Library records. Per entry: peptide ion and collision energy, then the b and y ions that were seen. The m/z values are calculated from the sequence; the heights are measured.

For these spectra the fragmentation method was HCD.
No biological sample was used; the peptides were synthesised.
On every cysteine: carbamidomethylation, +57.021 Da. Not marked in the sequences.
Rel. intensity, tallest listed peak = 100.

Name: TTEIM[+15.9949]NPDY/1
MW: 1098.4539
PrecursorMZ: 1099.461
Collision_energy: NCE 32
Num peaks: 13
182.081 2 y1
203.103 12 b2
297.108 11 y2
332.145 49 b3
394.161 100 y3
445.229 32 b4
508.204 35 y4
592.265 27 b5
655.239 10 y5
706.308 10 b6
768.323 2 y6
803.360 2 b7
918.387 2 b8

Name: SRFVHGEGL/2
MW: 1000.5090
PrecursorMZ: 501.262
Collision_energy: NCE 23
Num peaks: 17
132.102 3 y1
189.123 14 y2
244.140 4 b2
314.172 8 b5^2
318.166 3 y3
342.682 10 b6^2
375.187 18 y4
391.209 3 b3
407.204 100 b7^2
435.714 58 b8^2
490.277 26 b4
512.246 23 y5
627.336 60 b5
684.358 9 b6
758.383 5 y7
813.400 6 b7
870.422 2 b8

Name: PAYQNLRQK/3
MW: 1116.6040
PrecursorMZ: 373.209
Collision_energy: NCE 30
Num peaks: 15
147.113 18 y1
169.097 52 b2
272.682 3 y4^2
329.703 4 y5^2
332.160 18 b3
393.733 23 y6^2
422.227 7 b7^2
431.272 32 y3
460.219 11 b4
475.264 66 y7^2
510.783 88 y8^2
544.357 28 y4
658.399 100 y5
786.458 94 y6
949.521 5 y7

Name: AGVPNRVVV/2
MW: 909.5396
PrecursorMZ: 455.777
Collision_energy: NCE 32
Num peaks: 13
118.086 6 y1
129.066 2 b2
217.155 3 y2
228.134 5 b3
342.214 27 y6^2
472.324 2 y4
586.367 11 y5
595.331 5 b6
683.420 100 y6
694.399 7 b7
782.488 1 y7
793.468 4 b8
839.510 2 y8

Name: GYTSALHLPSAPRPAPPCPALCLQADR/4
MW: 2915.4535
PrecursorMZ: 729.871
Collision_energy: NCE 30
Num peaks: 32
175.119 9 y1
221.092 5 b2
290.146 2 y2
322.140 2 b3
361.183 7 y3
381.682 4 y6^2
438.224 2 y7^2
489.242 15 y4
507.272 2 b15^3
522.269 26 y9^2
539.623 3 b16^3
571.974 4 b17^3
593.293 2 b6
602.326 21 y5
676.359 2 b13^2
730.352 26 b7
760.404 100 b15^2
762.356 51 y6
808.931 8 b16^2
843.436 18 b8
857.457 3 b17^2
875.440 42 y7
876.446 20 b25^3
899.464 2 y25^3
937.473 54 b18^2
940.489 7 b9
946.477 9 y8
1021.517 13 b20^2
1037.520 4 y19^2
1043.530 52 y9
1078.059 5 b21^2
1203.561 2 y10

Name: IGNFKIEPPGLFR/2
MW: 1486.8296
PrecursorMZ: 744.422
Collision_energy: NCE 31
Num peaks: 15
171.113 2 b2
175.119 5 y1
322.187 3 y2
435.271 1 y3
492.293 1 y4
560.319 24 b5
589.346 8 y5
659.369 11 y11^2
673.403 14 b6
686.398 100 y6
687.880 9 y12^2
802.446 16 b7
815.441 52 y7
928.525 52 y8
1374.753 1 y12

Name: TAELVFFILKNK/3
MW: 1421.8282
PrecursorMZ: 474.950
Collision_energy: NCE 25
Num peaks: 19
147.113 1 y1
173.092 34 b2
261.156 5 y2
302.135 8 b3
381.747 3 y6^2
389.251 5 y3
415.219 3 b4
455.281 11 y7^2
502.335 10 y4
504.816 18 y8^2
514.287 2 b5
561.358 29 y9^2
615.419 10 y5
625.879 100 y10^2
661.398 32 y11^2
762.487 11 y6
808.424 1 b7
909.556 15 y7
1008.624 4 y8

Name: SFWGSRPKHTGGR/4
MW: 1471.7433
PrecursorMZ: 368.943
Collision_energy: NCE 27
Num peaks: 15
175.119 11 y1
195.608 1 y4^2
235.108 8 b2
264.138 16 y5^2
289.162 10 y3
351.528 18 y10^3
376.712 2 y7^2
390.210 28 y4
413.555 38 y11^3
454.762 1 y8^2
462.578 6 y12^3
498.278 12 y9^2
526.789 100 y10^2
619.829 13 y11^2
752.416 3 y7

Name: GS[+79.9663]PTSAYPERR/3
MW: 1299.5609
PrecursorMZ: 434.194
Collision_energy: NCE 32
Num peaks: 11
166.114 10 y2^2
175.119 18 y1
225.027 2 b2
279.161 8 y4^2
331.220 8 y2
360.693 7 y5^2
396.212 12 y6^2
439.728 37 y7^2
490.251 100 y8^2
538.778 15 y9^2
557.315 10 y4

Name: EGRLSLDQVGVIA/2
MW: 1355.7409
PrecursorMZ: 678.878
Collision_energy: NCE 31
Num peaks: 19
187.071 1 b2
203.139 79 y2
302.207 2 y3
343.172 3 b3
359.229 2 y4
386.203 2 b7^2
450.233 31 b8^2
456.257 3 b4
458.297 1 y5
499.767 19 b9^2
528.278 68 b10^2
543.289 4 b5
577.812 12 b11^2
656.373 7 b6
771.400 23 b7
899.458 38 b8
998.527 26 b9
1055.548 90 b10
1154.616 100 b11

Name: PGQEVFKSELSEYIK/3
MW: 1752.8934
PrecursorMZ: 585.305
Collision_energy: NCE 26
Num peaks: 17
147.113 20 y1
155.081 20 b2
283.140 20 b3
511.251 20 b5
548.798 10 y9^2
639.335 20 y5
658.320 30 b6
666.328 10 b12^2
671.866 20 y11^2
736.388 30 y12^2
747.859 20 b13^2
752.419 30 y6
786.414 10 b7
800.417 30 y13^2
828.928 100 y14^2
881.461 20 y7
968.494 40 y8

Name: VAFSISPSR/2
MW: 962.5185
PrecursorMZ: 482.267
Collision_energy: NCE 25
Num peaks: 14
171.113 52 b2
175.119 1 y1
280.164 3 y5^2
318.181 15 b3
359.204 22 y3
397.214 46 y7^2
405.213 10 b4
432.732 2 y8^2
446.236 87 y4
518.297 3 b5
559.320 58 y5
646.352 97 y6
793.420 100 y7
864.457 23 y8